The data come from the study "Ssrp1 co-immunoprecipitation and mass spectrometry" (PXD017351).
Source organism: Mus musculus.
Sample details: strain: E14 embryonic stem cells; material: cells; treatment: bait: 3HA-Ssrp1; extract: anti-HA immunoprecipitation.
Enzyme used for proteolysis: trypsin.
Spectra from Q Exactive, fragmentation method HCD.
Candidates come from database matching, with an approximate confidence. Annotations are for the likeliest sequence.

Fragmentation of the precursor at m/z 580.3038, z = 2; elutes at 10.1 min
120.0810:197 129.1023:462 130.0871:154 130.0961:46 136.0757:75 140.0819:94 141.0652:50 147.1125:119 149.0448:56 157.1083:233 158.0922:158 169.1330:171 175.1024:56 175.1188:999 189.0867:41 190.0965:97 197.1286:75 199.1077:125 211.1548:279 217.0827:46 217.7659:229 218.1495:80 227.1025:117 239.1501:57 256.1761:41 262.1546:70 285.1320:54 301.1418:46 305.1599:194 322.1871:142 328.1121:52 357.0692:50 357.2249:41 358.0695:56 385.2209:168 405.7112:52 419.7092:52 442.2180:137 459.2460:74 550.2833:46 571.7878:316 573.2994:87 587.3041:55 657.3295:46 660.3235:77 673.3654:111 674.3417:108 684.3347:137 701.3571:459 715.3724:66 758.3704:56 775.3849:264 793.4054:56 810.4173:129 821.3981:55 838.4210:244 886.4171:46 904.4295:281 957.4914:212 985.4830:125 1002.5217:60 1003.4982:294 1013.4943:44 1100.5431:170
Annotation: 175.1188 -> y1+; 701.3571 -> b6+; 571.7878 -> precursor-NH3++; 1003.4982 -> y8+; 904.4295 -> y7+; 775.3849 -> y6+; 838.4210 -> b7+; 157.1083 -> y1-H2O+; 957.4914 -> a8+; 120.0810 -> F immonium; 305.1599 -> y2-NH3+; 385.2209 -> b3+; 158.0922 -> y1-NH3+; 322.1871 -> y2+; 684.3347 -> b6-NH3+; 442.2180 -> y3-NH3+; 810.4173 -> a7+; 985.4830 -> b8+; 673.3654 -> a6+; 674.3417 -> y5+; 573.2994 -> b5+; 459.2460 -> y3+; 239.1501 -> b2-NH3+; 587.3041 -> y4+; 285.1320 -> HF internal; 419.7092 -> b7++; 886.4171 -> y7-H2O+; 357.2249 -> a3+; 189.0867 -> TS internal; 256.1761 -> b2+
Ranked matches: {"RVETSQHFR": "99%"}
PTMs: none | Formula: C49H78N18O15 | Calculated monoisotopic mass: 1158.5894 Da | Precursor mass error: +3.1 ppm | Explained intensity: 62% | Cleavages seen: 8 of 8 | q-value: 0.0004 | Protein: Lamina-associated polypeptide 2, isoforms beta/delta/epsilon/gamma (Tmpo, Q61029) | Location: 260-268 | Measured neutral mass: 1158.593 Da